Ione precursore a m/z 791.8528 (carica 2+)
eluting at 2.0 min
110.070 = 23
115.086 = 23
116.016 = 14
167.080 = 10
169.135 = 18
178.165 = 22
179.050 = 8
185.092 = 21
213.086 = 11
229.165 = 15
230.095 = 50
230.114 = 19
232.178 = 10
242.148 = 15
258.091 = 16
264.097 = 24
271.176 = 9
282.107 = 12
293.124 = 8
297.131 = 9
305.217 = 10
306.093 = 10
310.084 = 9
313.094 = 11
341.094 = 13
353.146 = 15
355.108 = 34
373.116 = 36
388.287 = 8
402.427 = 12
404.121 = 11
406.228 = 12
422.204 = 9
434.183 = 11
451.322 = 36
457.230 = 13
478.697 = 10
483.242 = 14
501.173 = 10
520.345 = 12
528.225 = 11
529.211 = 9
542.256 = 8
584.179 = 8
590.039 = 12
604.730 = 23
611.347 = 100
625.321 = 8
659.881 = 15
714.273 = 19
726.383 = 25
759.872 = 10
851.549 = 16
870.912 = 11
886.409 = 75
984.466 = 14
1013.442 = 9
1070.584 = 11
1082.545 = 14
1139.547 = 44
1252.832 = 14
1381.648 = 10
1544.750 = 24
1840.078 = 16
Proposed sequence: DPC(cam)AGPVC(cam)DC(cam)K(tmtpro) (prob. 99%)
PTMs: carbamidomethylation on C3, carbamidomethylation on C8, carbamidomethylation on C10 and a TMTpro tag on K11; Chemical formula: C57[13C]7H104N16[15N]2O22S3; Share of listed intensity explained: 36%; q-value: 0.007; Source protein: Voltage-dependent calcium channel subunit alpha-2/delta-1 (CACNA2D1, P54289); Position in protein: 832-842; Organism: Homo sapiens; Residues whose order the peaks leave open: D1-P2, P6-V7
Peak identities: 611.347 is y2 | 886.409 is y4 | 1139.547 is y7 | 373.116 is b3 | 451.322 is y1 | 355.108 is b3-H2O | 726.383 is y3 | 185.092 is a2 | 1082.545 is y6 | 213.086 is b2 | 501.173 is b5

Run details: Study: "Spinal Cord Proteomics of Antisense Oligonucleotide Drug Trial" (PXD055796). In terms of species, the sample is from Homo sapiens. Experimental condition: run type: fraction series; material: spinal cord tissue; extract: high-pH reversed-phase peptide fraction; fraction: 28. The proteins were cleaved with trypsin. Instrument = Orbitrap Astral; fragmentation = HCD.